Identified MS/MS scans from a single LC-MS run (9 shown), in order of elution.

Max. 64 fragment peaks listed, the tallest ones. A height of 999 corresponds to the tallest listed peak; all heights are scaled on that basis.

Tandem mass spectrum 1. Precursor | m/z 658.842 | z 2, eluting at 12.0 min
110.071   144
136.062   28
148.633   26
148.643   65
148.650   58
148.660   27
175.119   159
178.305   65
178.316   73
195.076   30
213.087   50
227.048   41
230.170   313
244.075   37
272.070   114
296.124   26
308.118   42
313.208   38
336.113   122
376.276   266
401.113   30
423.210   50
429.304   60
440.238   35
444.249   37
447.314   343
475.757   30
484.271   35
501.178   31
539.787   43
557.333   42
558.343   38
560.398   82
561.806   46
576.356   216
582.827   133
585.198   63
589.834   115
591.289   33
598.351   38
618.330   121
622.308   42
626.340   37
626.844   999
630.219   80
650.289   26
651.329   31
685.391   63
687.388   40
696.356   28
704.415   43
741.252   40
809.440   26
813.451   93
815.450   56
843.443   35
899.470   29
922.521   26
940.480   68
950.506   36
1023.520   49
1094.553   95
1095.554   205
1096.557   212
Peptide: (tmt)-M(ox)MIQQHQR
Conf.: high, 90%
Mods: a TMT 6/10/11-plex tag on the N-terminus and oxidation on M1
Measured neutral mass: 1315.669 Da
Assignments: imm. H = 110.07, y1 = 175.12, tag ion = 230.17, y3-NH3 = 423.21, y3 = 440.24, b2-CH4SO = 444.25, b3-CH4SO = 557.33, prec-CH4SO²⁺ = 626.84, b4-CH4SO = 685.39, y5 = 696.36, y6 = 809.44, b5-CH4SO = 813.45, y7 = 940.48, b6-CH4SO = 950.51

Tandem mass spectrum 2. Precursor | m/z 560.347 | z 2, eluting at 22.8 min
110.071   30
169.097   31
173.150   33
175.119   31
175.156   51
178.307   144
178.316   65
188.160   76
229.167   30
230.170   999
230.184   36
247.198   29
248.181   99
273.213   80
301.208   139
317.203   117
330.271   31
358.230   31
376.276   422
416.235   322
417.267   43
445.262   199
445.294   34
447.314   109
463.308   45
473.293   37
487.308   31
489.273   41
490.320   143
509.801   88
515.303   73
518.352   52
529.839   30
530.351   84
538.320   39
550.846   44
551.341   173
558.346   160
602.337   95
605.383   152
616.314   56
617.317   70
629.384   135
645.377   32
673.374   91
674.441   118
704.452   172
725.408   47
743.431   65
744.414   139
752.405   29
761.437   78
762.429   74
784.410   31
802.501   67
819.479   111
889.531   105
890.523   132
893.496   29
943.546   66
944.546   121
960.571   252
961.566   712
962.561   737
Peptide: (tmt)-ADVSAAK(tmt)
Conf.: high, 90%
Mods: a TMT 6/10/11-plex tag on the N-terminus and a TMT 6/10/11-plex tag on K7
Measured neutral mass: 1118.679 Da
Assignments: tag ion = 230.17, a1 = 273.21, b1 = 301.21, y1 = 376.28, b2 = 416.24, y2 = 447.31, a3 = 487.31, b3 = 515.30, y3 = 518.35, prec-H2O²⁺ = 551.34, b4 = 602.34, y4 = 605.38, a5 = 645.38, b5 = 673.37, y5 = 704.45, b6 = 744.41, y6 = 819.48

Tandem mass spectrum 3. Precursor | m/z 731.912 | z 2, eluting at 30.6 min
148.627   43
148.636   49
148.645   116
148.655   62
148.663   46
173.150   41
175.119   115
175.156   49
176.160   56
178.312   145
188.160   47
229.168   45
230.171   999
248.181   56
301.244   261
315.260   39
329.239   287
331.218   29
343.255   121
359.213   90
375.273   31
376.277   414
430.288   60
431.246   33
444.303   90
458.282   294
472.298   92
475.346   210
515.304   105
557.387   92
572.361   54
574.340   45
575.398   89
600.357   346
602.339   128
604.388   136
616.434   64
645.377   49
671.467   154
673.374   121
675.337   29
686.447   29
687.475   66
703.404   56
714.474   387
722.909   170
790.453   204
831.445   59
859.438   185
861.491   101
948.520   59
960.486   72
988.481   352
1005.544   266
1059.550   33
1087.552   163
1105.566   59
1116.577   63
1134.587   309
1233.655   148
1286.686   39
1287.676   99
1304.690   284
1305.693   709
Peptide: (tmt)-VEGSAGEEVK(tmt)
Conf.: very high, 99%
Mods: a TMT 6/10/11-plex tag on the N-terminus and a TMT 6/10/11-plex tag on K10
Measured neutral mass: 1461.809 Da
Assignments: tag ion = 230.17, a1 = 301.24, b1 = 329.24, y1 = 376.28, a2 = 430.29, y6²⁺ = 431.25, b2 = 458.28, y2 = 475.35, b3 = 515.30, a4 = 574.34, b4 = 602.34, y3 = 604.39, a5 = 645.38, b5 = 673.37, prec-H2O²⁺ = 722.91, y5 = 790.45, a7 = 831.45, b7 = 859.44, y6 = 861.49, y7 = 948.52, a8 = 960.49, b8 = 988.48, y8 = 1005.54, a9 = 1059.55, b9 = 1087.55, y9-H2O = 1116.58, y9 = 1134.59

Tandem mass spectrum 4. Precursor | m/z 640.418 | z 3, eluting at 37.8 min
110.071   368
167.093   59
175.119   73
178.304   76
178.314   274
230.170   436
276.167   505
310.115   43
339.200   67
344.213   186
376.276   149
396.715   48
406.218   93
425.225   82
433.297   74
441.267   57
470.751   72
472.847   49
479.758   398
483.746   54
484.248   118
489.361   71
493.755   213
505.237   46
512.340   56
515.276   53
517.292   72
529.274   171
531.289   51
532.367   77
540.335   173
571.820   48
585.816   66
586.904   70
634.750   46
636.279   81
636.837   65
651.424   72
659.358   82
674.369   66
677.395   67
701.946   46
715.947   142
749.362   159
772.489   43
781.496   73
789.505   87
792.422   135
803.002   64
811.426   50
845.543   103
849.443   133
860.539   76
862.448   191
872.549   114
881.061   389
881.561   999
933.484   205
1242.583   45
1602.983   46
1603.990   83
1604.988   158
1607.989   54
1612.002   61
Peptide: (tmt)-K(tmt)K(tmt)VEEELK(tmt)
Conf.: high, 90%
Mods: a TMT 6/10/11-plex tag on the N-terminus, a TMT 6/10/11-plex tag on K1, a TMT 6/10/11-plex tag on K2 and a TMT 6/10/11-plex tag on K8
Measured neutral mass: 1918.232 Da
Assignments: tag ion = 230.17, y1 = 376.28, b2²⁺ = 472.85, y2 = 489.36, b4²⁺ = 586.90, b5²⁺ = 651.42, b6²⁺ = 715.95, b7²⁺ = 772.49

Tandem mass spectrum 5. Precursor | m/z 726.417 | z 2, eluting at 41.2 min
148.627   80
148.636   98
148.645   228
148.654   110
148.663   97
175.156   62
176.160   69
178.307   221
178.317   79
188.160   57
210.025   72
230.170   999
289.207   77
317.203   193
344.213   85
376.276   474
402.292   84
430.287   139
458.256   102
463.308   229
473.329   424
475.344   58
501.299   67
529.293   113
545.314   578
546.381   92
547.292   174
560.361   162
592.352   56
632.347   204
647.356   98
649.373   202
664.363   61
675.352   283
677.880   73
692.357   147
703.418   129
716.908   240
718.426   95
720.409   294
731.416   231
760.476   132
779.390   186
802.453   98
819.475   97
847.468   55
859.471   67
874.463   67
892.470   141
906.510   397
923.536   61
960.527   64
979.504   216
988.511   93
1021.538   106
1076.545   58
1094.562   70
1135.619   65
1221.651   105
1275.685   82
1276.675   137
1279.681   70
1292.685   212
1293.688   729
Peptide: (tmt)-NNAYSLSPK(tmt)
Conf.: very high, 99%
Mods: a TMT 6/10/11-plex tag on the N-terminus and a TMT 6/10/11-plex tag on K9
Measured neutral mass: 1450.819 Da
Assignments: tag ion = 230.17, b1 = 344.21, y1 = 376.28, b2 = 458.26, y2 = 473.33, a3 = 501.30, b3 = 529.29, y3 = 560.36, a4 = 664.36, b4 = 692.36, y5 = 760.48, b5 = 779.39, b6-H2O = 874.46, b6 = 892.47, y6-NH3 = 906.51, y6 = 923.54, b7 = 979.50

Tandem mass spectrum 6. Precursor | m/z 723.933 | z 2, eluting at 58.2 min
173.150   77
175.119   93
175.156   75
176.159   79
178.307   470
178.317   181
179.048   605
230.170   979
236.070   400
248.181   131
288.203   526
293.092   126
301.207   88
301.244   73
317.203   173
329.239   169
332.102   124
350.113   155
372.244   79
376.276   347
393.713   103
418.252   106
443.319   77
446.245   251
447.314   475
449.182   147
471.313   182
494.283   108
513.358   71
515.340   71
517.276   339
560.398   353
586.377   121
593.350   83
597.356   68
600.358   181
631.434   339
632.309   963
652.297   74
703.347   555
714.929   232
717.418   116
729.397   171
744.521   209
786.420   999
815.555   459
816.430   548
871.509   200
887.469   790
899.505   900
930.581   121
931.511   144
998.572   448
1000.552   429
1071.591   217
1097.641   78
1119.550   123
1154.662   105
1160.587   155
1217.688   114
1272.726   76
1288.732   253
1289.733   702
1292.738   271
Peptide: (tmt)-SEADALAIAK(tmt)
Conf.: very high, 99%
Mods: a TMT 6/10/11-plex tag on the N-terminus and a TMT 6/10/11-plex tag on K10
Measured neutral mass: 1445.851 Da
Assignments: tag ion = 230.17, b1 = 317.20, y1 = 376.28, a2 = 418.25, b2 = 446.25, y2 = 447.31, y3 = 560.40, y4 = 631.43, b4 = 632.31, b5 = 703.35, prec-H2O²⁺ = 714.93, y5 = 744.52, y6 = 815.56, b6 = 816.43, b7 = 887.47, y7 = 930.58, b8 = 1000.55, b9 = 1071.59

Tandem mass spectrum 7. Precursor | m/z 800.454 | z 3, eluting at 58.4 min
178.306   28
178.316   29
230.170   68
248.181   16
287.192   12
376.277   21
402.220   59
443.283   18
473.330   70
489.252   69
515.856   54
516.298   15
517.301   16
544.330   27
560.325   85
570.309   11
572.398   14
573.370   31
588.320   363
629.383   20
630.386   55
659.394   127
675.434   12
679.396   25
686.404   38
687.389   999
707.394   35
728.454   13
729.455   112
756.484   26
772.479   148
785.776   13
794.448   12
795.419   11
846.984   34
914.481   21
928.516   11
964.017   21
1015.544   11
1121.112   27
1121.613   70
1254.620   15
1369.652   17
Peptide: (tmt)-GGVTYPAYTDDK(tmt)TVPK(tmt)
Conf.: high, 90%
Mods: a TMT 6/10/11-plex tag on the N-terminus, a TMT 6/10/11-plex tag on K12 and a TMT 6/10/11-plex tag on K16
Measured neutral mass: 2398.340 Da
Assignments: tag ion = 230.17, b1 = 287.19, y1 = 376.28, b3 = 443.28, y2 = 473.33, y5²⁺ = 515.86, b4 = 544.33, y3 = 572.40, y6²⁺ = 573.37, a5 = 679.40, b5 = 707.39, prec-H2O³⁺ = 794.45, y11²⁺ = 846.98, b13²⁺ = 914.48, y12²⁺ = 928.52, b14²⁺ = 964.02, b10 = 1254.62, b11 = 1369.65

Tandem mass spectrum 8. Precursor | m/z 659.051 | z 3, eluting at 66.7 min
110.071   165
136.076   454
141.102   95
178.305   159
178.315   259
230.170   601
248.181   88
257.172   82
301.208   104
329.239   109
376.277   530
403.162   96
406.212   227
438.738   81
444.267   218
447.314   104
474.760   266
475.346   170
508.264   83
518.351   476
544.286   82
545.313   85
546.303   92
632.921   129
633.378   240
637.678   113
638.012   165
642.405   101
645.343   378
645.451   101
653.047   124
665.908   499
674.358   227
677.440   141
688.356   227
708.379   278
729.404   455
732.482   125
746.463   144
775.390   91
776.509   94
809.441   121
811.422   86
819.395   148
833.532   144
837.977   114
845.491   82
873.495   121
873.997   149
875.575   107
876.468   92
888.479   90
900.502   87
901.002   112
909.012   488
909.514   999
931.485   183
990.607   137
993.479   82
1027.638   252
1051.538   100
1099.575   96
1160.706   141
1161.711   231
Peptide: (tmt)-ATNEFRPALIDAAK(tmt)
Conf.: very high, 99%
Mods: a TMT 6/10/11-plex tag on the N-terminus and a TMT 6/10/11-plex tag on K14
Measured neutral mass: 1974.131 Da
Assignments: tag ion = 230.17, b1 = 301.21, y1 = 376.28, y2 = 447.31, b6²⁺ = 474.76, y3 = 518.35, y4 = 633.38, b4 = 645.34, prec-H2O³⁺ = 653.05, y10²⁺ = 665.91, b11²⁺ = 729.40, y5 = 746.46, b5-NH3 = 775.39, y13²⁺ = 837.98, b6-NH3 = 931.49, y8 = 1027.64, b8-NH3 = 1099.58
Probably mixed in: (tmt)-VDVVSLTK(tmt) (2+, m/z 659.92): b2 = 444.27, b4 = 642.41, y4 = 677.44, y5 = 776.51, y6 = 875.58, y7 = 990.61

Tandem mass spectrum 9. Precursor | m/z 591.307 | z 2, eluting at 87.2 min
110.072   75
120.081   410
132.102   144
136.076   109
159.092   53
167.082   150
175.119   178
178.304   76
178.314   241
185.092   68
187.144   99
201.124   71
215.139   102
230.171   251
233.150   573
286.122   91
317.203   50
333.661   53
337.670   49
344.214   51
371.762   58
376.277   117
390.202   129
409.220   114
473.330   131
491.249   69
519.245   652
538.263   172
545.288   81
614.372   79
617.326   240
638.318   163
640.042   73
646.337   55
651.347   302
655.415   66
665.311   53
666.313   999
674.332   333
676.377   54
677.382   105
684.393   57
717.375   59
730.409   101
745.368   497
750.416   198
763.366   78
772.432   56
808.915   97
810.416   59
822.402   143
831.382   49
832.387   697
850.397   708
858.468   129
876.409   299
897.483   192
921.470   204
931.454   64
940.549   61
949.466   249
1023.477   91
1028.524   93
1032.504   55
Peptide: (tmt)-C(cam)EFPSVTL
Conf.: very high, 99%
Mods: a TMT 6/10/11-plex tag on the N-terminus and carbamidomethylation on C1
Measured neutral mass: 1180.599 Da
Assignments: imm. F = 120.08, y1 = 132.10, internal PS-H2O = 167.08, internal PS = 185.09, internal VT = 201.12, y2-H2O = 215.14, tag ion = 230.17, y2 = 233.15, b1 = 390.20, a2 = 491.25, b2 = 519.25, a3 = 638.32, b3 = 666.31, b4 = 763.37, a5 = 822.40, b5-H2O = 832.39, b5 = 850.40, a6 = 921.47, b6-H2O = 931.45, b6 = 949.47, b7-H2O = 1032.50
Probably mixed in: (tmt)-NSNEAMFVIEAYR (3+, m/z 591.63): y1 = 175.12, y3 = 409.22, y4 = 538.26, b3 = 545.29, y5 = 651.35, b4 = 674.33, b5 = 745.37, y6 = 750.42, b6 = 876.41, y7 = 897.48, b7 = 1023.48, y8 = 1028.52

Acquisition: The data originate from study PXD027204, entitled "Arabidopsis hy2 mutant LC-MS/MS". Sampled organism(s): Arabidopsis thaliana. The study asks how the phytochromobilin synthase gene HY2 takes part in the salt stress response of Arabidopsis. Seedlings of wild type (Col-4) and the hy2 mutant were treated with 200 mM NaCl or water (mock) for 5 h. Proteins were compared by TMT6-labelled quantitative proteomics with peptide pre-fractionation. Sample details: strain: Col-4; material: seedlings; genotype: wild type; medium: half-strength Murashige and Skoog, 1% sucrose, agar; fraction: 5. Peptides were generated by digestion with trypsin. Instrument: Orbitrap Fusion Lumos, HCD.